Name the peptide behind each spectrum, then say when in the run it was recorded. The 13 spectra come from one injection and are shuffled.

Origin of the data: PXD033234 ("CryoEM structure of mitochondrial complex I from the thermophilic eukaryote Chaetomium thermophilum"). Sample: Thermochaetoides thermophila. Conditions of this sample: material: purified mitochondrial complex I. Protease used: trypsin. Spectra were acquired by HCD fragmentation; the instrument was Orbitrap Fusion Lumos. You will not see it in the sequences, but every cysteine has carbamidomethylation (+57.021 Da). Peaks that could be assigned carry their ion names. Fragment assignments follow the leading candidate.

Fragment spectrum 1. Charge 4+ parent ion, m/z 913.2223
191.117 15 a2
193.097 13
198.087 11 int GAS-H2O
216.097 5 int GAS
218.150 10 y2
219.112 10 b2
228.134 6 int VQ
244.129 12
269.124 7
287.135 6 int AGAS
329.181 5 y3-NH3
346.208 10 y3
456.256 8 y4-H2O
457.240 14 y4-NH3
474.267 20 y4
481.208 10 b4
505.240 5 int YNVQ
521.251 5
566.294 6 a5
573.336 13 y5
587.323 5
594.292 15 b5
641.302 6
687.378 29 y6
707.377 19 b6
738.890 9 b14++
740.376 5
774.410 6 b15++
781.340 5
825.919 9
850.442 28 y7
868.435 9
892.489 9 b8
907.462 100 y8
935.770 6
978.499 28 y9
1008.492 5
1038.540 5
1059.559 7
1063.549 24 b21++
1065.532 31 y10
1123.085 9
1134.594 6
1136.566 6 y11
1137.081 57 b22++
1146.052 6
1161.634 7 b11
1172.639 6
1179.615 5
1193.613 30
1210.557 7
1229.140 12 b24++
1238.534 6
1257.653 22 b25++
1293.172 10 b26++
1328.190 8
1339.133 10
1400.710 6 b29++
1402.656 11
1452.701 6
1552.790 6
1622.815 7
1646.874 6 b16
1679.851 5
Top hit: AFFDLLKGPTASLDAVVGHEGFLAGASAGYNVQQAK
Match probability: 99%
RT: 52.4 min

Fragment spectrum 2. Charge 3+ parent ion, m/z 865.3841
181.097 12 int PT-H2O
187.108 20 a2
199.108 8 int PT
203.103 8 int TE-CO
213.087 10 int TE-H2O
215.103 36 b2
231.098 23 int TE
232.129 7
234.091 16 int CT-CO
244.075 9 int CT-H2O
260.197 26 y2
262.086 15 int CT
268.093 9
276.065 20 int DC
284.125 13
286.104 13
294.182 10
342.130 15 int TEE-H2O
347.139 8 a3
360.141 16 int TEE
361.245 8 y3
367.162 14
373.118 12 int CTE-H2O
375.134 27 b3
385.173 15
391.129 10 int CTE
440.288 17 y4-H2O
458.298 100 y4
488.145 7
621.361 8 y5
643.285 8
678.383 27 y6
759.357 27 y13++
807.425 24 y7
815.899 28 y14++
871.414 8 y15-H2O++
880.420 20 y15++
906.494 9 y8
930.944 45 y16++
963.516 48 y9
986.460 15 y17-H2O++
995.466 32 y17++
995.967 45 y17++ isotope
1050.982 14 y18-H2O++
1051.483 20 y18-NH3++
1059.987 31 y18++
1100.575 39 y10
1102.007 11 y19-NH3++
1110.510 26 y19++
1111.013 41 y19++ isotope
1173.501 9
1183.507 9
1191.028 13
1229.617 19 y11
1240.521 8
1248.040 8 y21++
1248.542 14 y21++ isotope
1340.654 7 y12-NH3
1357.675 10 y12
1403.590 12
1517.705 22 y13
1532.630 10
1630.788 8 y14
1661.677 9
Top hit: VDCTEETELCQEHGVEGYPTLK
Match probability: 99%
RT: 34.0 min

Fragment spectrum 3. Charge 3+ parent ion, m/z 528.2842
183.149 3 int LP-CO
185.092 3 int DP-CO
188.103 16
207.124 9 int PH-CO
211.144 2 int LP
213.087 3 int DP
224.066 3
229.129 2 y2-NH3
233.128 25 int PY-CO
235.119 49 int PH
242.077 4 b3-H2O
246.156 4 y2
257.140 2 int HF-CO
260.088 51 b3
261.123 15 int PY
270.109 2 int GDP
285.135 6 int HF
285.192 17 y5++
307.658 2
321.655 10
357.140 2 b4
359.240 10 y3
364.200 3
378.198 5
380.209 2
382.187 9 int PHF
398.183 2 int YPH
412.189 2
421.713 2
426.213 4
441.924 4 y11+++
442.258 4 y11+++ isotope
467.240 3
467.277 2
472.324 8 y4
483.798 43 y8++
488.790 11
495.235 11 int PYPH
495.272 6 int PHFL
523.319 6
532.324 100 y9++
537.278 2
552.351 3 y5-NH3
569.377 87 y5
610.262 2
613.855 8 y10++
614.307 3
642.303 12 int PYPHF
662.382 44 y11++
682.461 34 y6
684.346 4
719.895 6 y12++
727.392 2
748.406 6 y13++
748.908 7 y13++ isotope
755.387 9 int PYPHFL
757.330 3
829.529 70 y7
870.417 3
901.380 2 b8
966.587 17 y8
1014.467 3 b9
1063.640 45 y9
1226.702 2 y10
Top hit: SGDPYPHFLPLLAR
Match probability: 99%
RT: 45.1 min

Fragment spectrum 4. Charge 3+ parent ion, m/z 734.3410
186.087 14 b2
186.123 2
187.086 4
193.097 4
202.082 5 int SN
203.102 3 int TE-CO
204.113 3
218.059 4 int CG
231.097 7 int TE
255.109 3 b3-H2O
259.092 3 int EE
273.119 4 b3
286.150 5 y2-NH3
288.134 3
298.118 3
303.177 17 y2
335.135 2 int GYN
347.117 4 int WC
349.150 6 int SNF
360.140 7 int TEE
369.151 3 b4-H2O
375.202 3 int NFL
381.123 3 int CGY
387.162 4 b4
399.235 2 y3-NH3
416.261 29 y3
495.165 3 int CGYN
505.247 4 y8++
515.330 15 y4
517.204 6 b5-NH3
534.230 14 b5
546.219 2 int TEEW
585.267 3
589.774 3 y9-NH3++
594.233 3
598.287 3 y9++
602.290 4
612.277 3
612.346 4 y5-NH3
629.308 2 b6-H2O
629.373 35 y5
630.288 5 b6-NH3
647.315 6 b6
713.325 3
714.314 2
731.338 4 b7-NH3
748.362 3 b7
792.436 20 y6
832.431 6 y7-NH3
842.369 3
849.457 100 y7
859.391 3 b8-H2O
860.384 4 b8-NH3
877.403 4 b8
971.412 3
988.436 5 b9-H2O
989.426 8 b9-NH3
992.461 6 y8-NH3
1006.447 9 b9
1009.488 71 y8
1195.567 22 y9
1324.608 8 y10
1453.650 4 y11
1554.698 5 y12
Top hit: NASNFLTEEWCGYNVLQR
Match probability: 99%
RT: 46.7 min

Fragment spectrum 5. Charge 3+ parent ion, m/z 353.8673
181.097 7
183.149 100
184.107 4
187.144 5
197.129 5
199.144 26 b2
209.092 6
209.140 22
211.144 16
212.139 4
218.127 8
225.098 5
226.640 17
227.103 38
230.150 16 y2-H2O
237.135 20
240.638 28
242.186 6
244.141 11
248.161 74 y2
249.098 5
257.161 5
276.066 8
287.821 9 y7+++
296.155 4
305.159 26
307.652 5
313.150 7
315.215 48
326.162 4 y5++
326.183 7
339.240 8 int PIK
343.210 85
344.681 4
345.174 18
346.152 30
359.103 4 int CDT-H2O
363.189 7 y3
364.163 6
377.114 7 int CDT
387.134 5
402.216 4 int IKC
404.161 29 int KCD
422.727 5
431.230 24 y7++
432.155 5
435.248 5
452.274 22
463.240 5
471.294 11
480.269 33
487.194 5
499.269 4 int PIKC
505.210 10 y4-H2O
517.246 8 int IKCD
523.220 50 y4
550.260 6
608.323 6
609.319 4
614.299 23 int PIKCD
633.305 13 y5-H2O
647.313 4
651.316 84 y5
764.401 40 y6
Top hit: VVPIKCDTK
Match probability: 99%
RT: 22.7 min

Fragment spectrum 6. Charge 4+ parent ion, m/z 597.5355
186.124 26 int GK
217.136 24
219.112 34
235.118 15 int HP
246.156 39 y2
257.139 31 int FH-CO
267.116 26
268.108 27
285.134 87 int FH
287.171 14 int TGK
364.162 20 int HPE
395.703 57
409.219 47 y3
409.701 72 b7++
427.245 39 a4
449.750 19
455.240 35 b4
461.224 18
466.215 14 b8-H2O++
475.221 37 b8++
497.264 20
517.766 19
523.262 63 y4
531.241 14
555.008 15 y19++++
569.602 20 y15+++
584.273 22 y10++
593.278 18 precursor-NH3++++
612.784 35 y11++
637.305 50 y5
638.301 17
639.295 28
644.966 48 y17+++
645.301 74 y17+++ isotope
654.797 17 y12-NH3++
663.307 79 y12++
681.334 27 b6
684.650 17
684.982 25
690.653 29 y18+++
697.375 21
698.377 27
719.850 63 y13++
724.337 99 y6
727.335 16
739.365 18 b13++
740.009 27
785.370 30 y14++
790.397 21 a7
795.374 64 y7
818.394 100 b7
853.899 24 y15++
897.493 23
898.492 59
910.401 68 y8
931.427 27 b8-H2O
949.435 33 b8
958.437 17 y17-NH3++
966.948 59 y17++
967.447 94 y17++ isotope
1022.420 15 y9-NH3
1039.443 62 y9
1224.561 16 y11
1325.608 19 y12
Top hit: GLFHPEHMITGKEDASNNYAR
Match probability: 99%
RT: 30.1 min

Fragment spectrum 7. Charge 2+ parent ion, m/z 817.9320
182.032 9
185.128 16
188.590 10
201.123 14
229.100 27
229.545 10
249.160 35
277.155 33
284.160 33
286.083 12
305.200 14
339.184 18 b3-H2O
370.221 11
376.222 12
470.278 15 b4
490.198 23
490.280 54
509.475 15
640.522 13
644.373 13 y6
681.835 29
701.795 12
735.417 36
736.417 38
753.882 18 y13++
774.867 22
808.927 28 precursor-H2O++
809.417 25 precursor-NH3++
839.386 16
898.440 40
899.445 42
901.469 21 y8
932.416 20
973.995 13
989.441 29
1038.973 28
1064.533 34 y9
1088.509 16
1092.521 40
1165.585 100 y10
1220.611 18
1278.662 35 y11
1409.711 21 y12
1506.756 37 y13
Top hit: KPMITYEQGLEVAR
Match probability: 99%
RT: 33.5 min

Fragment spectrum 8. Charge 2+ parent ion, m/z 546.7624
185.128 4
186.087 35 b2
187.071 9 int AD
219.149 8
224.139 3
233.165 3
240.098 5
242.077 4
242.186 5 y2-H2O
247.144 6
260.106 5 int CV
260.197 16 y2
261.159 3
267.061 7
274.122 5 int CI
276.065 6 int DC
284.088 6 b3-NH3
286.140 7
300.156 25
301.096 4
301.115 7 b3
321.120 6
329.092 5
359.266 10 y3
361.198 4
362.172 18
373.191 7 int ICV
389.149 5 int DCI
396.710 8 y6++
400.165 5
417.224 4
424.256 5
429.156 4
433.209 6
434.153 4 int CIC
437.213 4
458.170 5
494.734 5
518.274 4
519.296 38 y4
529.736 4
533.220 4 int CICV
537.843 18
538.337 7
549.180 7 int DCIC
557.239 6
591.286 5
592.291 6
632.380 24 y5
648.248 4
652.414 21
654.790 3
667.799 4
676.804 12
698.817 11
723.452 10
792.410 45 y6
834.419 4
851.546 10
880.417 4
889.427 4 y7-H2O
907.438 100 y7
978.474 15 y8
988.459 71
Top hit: NADCICVLK
Match probability: 99%
RT: 32.1 min

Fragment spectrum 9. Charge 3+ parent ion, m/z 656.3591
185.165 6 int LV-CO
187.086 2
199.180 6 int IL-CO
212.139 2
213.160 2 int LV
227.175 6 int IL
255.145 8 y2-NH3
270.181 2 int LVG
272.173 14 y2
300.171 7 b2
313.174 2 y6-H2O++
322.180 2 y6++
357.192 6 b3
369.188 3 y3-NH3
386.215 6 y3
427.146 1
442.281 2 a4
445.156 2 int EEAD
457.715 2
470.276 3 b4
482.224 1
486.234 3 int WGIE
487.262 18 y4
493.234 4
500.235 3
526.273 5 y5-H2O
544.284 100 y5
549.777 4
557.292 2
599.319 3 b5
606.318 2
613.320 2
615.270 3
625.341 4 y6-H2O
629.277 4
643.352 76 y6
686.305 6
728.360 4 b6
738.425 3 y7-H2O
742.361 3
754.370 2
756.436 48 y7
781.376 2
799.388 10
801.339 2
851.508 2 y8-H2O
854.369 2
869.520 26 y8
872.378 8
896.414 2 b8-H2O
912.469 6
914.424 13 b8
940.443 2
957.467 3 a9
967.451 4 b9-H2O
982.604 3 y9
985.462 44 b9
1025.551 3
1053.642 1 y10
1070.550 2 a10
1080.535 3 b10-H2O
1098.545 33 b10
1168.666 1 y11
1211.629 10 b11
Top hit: IWGIEEADAILLVGTNPR
Match probability: 99%
RT: 53.8 min

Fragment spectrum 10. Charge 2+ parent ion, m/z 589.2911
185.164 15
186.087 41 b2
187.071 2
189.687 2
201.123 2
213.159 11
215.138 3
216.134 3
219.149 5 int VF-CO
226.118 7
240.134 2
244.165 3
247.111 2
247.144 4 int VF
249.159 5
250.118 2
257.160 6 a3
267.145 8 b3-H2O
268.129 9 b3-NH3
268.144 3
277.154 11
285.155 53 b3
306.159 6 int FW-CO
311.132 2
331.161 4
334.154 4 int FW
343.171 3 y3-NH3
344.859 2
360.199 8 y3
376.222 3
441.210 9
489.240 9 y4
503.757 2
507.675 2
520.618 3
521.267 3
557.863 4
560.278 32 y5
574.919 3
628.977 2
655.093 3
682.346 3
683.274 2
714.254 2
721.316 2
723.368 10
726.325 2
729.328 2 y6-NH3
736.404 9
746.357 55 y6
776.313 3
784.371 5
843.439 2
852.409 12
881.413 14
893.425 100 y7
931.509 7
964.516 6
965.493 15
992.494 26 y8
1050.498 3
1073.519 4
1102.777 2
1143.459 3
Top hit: NAVFWAENAR
Match probability: 99%
RT: 36.0 min

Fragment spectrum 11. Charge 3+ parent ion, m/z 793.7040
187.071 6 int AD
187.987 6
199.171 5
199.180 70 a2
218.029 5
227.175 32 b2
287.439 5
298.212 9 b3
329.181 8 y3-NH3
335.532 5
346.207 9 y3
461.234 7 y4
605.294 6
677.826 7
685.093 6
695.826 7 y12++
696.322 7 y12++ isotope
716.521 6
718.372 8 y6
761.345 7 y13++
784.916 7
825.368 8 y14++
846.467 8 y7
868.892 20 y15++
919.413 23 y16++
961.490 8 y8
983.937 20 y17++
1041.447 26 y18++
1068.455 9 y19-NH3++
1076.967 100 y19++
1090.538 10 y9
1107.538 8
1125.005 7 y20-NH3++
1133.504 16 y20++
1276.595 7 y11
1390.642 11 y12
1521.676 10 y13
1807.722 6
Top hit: ILADETSQMNGEEDKEKDQAK
Match probability: 99%
RT: 25.3 min

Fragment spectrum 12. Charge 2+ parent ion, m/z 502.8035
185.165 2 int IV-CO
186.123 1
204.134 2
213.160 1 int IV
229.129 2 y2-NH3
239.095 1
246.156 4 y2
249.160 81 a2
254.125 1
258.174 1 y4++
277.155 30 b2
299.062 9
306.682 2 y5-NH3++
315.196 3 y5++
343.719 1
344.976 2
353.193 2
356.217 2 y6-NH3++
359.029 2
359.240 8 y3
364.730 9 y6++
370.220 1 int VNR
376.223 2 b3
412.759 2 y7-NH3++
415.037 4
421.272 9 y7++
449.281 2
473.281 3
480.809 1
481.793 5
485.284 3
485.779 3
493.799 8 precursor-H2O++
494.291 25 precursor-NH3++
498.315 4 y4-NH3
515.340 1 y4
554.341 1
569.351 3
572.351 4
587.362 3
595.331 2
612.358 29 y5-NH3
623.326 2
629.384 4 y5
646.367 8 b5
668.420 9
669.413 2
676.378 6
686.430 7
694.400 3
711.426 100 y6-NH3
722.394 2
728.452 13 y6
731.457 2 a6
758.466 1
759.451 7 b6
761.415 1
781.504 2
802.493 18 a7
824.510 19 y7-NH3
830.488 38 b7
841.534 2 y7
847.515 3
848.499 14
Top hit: YIVNRLAR
Match probability: 99%
RT: 26.4 min

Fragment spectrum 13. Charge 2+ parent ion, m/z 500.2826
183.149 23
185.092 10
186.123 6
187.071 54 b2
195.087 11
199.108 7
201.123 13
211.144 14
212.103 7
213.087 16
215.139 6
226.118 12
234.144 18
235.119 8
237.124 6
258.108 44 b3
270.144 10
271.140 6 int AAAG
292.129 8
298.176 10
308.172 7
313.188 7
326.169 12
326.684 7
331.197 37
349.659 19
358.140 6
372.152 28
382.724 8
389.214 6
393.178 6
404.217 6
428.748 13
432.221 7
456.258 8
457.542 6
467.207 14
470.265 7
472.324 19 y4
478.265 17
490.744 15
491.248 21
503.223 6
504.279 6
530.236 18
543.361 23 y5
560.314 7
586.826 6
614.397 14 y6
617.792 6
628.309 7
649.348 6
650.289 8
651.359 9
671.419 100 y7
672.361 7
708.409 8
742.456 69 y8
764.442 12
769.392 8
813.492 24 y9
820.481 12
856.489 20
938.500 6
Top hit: DAAAGAAALIR
Match probability: 99%
RT: 35.0 min